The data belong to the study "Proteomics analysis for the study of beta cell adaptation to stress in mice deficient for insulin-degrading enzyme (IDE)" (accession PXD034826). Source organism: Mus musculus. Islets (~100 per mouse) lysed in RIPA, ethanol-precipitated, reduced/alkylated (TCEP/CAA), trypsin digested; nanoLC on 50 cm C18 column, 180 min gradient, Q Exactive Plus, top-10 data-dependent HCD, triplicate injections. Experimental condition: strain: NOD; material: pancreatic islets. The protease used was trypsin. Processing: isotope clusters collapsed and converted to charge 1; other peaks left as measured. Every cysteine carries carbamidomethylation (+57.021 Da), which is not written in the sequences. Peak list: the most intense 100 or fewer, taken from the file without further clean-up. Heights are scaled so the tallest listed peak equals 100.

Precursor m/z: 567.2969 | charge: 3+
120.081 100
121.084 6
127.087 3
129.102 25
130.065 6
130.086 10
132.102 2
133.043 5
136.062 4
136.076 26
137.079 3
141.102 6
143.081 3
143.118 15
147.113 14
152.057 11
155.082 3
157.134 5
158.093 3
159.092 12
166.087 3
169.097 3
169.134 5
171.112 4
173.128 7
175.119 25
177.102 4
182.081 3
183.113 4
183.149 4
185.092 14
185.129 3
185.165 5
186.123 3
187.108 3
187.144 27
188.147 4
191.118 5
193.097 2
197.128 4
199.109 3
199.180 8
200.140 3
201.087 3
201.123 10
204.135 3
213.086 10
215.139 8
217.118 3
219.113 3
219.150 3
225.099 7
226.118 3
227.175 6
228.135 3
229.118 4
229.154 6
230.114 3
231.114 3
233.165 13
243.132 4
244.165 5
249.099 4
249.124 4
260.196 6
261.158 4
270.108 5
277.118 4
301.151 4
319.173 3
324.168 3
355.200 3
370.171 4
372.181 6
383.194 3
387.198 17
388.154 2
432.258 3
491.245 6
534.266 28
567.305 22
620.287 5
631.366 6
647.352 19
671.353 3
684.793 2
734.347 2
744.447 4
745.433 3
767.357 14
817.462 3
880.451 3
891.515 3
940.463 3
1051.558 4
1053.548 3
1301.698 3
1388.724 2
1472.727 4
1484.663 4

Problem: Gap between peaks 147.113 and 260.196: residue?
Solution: Delta = 113.083; match: leucine or isoleucine (L/I) (residue mass 113.084).

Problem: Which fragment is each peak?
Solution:
immonium F 120.08
immonium F isotope 121.08
y1-H2O 129.10
y1-NH3 130.09
immonium C(cam) 133.04
y1 147.11
a2 185.09
y3++ 187.14
b2 213.09
y2 260.20
VSH internal 324.17
y5 631.37
y6 744.45
y7 891.52
y8 1051.56
y10 1301.70
y11 1388.72

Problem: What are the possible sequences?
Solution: DPVSHICFIEEIIK [0.99]

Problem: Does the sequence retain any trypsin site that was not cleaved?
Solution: No, none.

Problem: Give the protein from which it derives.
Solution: Conserved oligomeric Golgi complex subunit 5 (Cog5, Q8C0L8), residues 329 to 342.

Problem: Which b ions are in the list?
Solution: b2.

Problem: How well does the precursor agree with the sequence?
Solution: Expected m/z 567.2956; deviation +2.2 ppm.